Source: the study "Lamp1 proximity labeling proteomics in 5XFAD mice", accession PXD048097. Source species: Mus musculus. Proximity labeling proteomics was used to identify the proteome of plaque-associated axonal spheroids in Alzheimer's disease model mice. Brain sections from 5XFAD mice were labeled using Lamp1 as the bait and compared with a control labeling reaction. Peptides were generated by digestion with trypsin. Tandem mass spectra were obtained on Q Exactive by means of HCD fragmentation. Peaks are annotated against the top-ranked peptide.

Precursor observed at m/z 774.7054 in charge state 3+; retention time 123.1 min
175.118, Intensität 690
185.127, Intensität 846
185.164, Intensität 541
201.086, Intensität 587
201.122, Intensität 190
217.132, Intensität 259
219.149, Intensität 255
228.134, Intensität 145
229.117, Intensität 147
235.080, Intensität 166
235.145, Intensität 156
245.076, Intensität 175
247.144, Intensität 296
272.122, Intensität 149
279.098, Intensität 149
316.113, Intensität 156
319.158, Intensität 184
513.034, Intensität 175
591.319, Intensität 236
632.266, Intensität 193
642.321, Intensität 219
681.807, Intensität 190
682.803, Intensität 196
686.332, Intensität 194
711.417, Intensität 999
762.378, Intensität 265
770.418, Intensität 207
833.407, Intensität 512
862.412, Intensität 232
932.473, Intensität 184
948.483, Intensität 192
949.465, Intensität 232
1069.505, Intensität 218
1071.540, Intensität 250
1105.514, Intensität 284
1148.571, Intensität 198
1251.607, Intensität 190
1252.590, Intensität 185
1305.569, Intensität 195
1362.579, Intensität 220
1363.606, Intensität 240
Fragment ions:
319.158: y3 +GDK
762.378: y7
833.407: y8 +A
1071.540: y10 +TH
1305.569: y12 +PD[Cation:Na]
681.807: y13++ +G
862.412: y16++ +TFI
1069.505: y20++
185.127: b2 +LA
1251.607: b12
632.266: y6-NH3
272.122: int AAE
316.113: int AED
Candidate: LAAEDVTFIGPDTHAIQAMGDK with a sodium ion in place of a proton (+21.982 Da); the site is not settled
Confidence: 40%